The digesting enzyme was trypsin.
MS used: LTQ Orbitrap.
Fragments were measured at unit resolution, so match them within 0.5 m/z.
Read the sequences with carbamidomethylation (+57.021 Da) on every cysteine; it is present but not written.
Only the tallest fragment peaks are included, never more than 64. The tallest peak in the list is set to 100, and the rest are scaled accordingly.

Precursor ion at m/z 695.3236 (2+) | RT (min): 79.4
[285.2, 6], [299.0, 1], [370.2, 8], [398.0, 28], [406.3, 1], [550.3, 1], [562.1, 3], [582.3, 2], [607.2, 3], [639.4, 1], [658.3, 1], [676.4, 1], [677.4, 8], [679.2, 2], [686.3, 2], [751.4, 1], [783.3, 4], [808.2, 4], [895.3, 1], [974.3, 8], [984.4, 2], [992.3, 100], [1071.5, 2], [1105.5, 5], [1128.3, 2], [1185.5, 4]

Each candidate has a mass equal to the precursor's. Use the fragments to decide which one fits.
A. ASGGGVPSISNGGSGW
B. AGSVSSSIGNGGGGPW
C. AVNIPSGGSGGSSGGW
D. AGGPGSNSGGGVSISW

Choose C, AVNIPSGGSGGSSGGW. In terms of matched b and y ions, the counts are 4 for A, 2 for B, 17 for C and 1 for D.

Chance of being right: 0.99
Peak identities: y(12) 992.3, b(4) 398.0, y(12)-H2O 974.3, a(4) 370.2, b(3) 285.2, y(13) 1105.5, b(9) 783.3, y(10) 808.2, b(15) 1185.5, y(7) 607.2, b(6) 582.3, precursor-H2O^2+ 686.3, b(13) 1071.5, b(12) 984.4, y(6) 550.3, b(7) 639.4